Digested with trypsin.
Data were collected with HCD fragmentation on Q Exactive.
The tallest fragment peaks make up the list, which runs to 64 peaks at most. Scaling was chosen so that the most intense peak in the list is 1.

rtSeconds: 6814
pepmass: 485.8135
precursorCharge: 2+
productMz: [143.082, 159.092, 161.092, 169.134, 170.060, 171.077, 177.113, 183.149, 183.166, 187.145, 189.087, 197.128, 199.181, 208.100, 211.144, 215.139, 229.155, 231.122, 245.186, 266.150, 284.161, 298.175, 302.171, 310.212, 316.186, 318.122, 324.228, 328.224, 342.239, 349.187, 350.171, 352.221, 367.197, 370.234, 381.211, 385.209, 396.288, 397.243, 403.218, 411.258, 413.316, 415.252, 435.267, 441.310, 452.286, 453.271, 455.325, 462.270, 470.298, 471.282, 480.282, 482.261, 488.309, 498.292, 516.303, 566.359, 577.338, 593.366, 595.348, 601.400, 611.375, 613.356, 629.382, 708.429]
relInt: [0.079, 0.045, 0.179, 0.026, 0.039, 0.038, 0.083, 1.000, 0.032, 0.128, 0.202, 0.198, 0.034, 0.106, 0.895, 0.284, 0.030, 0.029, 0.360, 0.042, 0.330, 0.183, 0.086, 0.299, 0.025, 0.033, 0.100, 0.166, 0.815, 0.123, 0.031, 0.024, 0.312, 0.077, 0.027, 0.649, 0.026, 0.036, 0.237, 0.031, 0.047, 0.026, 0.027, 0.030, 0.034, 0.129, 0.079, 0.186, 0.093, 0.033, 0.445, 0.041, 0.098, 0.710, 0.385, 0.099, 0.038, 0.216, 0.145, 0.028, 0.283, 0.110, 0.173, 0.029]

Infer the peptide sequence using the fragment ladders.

The precursor at m/z 485.8135, charge 2+, has a neutral mass of 969.612 Da.

Reading from the C-terminal end, the y series starts at water plus a proton (19.018):
y2 245.186: +226.168 = possibly L/I + L/I
y3 342.239: +97.053 = P
y4 455.325: +113.086 = L/I
Last y ion to whole peptide (MH+): 515.29 = a gap, left open

b fragments, read from the N-terminus, starting with one proton (1.007):
b2 189.087: +188.080 = maybe G + M, or S + T; order not shown
b3 302.171: +113.084 = L/I
b4 403.218: +101.047 = T
b5 516.303: +113.085 = L/I
b6 629.382: +113.079 = L/I
MH+ - H2O - last b ion: 323.23 = a gap, left open

That gives [gap 188.080]LTLLP[gap 226.168]; these steps do not settle the rest. Read L as L or I.

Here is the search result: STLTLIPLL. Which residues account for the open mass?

188.080 = ST (calculated 188.080)
226.168 = LL (calculated 226.168)
Whole peptide: calculated 969.611 Da, measured 969.612.

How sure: 99%
Ion assignments: 161.092 is a2; 171.077 is b2-H2O; 183.149 is int. IP-CO; 187.145 is int. TL-CO; 189.087 is b2; 197.128 is int. TL-H2O; 211.144 is int. IP; 215.139 is int. TL; 245.186 is y2; 284.161 is b3-H2O; 298.175 is int. TLT-H2O; 302.171 is b3; 310.212 is int. LTL-H2O; 316.186 is int. TLT; 324.228 is y3-H2O; 328.224 is int. LTL; 342.239 is y3; 385.209 is b4-H2O; 403.218 is b4; 441.310 is int. LTLI; 455.325 is y4; 488.309 is a5; 498.292 is b5-H2O; 516.303 is b5; 611.375 is b6-H2O; 629.382 is b6; 708.429 is b7-H2O